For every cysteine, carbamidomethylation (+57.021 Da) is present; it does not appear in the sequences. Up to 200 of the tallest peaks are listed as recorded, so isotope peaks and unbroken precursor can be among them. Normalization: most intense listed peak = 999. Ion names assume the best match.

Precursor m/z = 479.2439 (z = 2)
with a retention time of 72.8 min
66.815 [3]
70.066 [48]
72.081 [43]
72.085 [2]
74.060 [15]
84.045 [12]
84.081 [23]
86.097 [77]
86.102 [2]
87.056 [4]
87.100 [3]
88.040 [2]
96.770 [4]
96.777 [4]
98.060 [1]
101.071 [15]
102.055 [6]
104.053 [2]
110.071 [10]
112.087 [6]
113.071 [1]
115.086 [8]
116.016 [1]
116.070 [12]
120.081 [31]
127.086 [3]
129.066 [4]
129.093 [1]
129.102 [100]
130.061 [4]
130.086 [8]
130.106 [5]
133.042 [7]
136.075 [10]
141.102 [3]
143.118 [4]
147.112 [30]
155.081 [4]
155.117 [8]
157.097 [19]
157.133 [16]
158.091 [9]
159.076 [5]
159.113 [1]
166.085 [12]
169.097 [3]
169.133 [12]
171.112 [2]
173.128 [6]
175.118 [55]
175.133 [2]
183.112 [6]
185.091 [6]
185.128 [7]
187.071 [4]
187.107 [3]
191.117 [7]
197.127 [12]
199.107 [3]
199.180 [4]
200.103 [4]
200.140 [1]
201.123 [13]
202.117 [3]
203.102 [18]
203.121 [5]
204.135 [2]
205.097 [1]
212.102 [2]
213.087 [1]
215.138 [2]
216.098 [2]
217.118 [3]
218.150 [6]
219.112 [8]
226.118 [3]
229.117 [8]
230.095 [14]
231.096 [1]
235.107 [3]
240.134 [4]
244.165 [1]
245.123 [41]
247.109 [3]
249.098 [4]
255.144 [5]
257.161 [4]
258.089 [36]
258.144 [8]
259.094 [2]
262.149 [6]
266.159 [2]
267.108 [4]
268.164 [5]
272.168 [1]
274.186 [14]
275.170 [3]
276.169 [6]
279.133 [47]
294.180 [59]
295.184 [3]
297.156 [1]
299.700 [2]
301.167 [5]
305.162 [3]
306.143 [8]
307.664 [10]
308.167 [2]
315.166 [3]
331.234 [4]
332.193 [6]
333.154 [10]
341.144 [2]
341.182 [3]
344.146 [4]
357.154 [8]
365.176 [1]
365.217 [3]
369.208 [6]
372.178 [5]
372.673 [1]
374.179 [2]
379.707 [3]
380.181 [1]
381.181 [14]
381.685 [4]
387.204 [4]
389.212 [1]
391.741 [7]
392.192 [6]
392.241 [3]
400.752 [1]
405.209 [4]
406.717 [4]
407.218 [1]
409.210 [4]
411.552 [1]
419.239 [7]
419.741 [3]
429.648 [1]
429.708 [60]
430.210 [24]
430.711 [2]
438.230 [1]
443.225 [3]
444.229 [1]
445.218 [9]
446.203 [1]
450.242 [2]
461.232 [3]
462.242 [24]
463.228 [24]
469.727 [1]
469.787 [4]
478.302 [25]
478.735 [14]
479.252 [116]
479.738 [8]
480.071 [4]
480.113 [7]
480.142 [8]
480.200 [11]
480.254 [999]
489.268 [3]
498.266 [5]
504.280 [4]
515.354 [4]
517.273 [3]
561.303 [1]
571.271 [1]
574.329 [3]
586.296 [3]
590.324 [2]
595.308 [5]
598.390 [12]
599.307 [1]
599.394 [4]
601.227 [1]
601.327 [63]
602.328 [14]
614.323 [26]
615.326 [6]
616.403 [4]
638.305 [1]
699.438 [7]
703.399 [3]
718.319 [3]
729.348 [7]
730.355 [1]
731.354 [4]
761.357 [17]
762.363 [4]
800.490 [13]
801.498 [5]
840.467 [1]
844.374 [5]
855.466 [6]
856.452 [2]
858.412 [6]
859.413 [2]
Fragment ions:
175.12	y1 +R
405.21	y3 +TE
504.28	y4 +V
601.33	y5 +P
301.17	y5²⁺
761.36	y6 +C
381.18	y6²⁺
858.41	y7 +P
429.71	y7²⁺
197.13	b2 +VP
357.15	b3 +C
158.09	y1-NH3
372.18	y6-H2O²⁺
372.67	y6-NH3²⁺
169.13	a2
70.07	imm. P
72.08	imm. V
74.06	imm. T
84.05	imm. E-H2O
102.06	imm. E
112.09	imm. R-NH3
133.04	imm. C(cam)
381.69	y6²⁺ isotope
430.21	y7²⁺ isotope
430.71	y7²⁺ 2nd isotope
602.33	y5 isotope
762.36	y6 isotope
859.41	y7 isotope
Best candidate: VPCPVTER, probability 99%
Mods: only the fixed ones; Monoisotopic mass: 956.4750 Da; Error: -1.8 ppm; Matched intensity: 16%; Cleavages seen: 6 of 7; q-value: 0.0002; Precursor neutral mass: 956.473 Da

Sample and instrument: The sample: organism: Synechococcus; treatment: cyanophage infection. Proteins were cut into peptides with trypsin. Tandem mass spectra were obtained on Q Exactive by means of HCD fragmentation.